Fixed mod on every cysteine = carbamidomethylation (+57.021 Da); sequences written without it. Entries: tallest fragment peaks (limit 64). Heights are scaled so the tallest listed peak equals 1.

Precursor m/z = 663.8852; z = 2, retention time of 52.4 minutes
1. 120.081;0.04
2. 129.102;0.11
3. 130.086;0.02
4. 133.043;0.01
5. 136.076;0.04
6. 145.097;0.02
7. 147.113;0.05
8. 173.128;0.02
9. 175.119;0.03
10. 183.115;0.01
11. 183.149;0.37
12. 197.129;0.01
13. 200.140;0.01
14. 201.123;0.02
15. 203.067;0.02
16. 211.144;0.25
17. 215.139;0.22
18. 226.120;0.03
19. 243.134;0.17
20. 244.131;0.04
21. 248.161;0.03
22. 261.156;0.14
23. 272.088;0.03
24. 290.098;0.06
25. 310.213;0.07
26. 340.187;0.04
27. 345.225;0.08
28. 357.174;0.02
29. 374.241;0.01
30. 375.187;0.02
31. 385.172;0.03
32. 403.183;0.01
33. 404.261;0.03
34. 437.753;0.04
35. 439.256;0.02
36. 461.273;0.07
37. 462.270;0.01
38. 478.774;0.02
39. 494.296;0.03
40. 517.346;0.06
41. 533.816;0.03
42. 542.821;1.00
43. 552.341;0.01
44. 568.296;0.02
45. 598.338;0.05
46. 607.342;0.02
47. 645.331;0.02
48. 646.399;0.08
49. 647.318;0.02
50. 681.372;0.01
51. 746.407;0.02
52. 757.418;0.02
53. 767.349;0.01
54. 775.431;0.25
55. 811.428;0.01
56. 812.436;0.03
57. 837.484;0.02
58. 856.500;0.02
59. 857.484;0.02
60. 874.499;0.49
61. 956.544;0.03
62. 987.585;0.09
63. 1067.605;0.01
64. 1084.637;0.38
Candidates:
* LEPIVEELRTK (prob. 99%)
Modified residues: none
Chemical formula: C59H103N15O19
Mass error: +0.3 ppm
Matched intensity: 78%
Cleavages seen: 9 of 10
Protein's organism: Dicentrarchus labrax
Neutral mass: 1325.756 Da
Order taken from the database: none
Peaks accounted for:
y(1)	147.113
y(2)	248.161
y(3)	404.261
y(4)	517.346
y(6)	775.431
y(7)	874.499
y(7)²⁺	437.753
y(8)	987.585
y(8)²⁺	494.296
y(9)	1084.637
y(9)²⁺	542.821
y(10)²⁺	607.342
b(2)	243.134
b(3)	340.187
b(5)	552.341
y(1)-H2O	129.102
y(1)-NH3	130.086
y(6)-H2O	757.418
y(9)-NH3	1067.605
y(9)-H2O²⁺	533.816
y(10)-H2O²⁺	598.338
a(2)	215.139
PI-CO internal	183.149
PI internal	211.144
PIV internal	310.213
EPIV internal	439.256
PIVEE internal	568.296

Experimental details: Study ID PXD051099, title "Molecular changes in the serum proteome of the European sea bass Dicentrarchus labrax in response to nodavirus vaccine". The sample derives from Dicentrarchus labrax. The sample: material: blood serum. Digestion protease: trypsin. Source instrument: Orbitrap Exploris 480.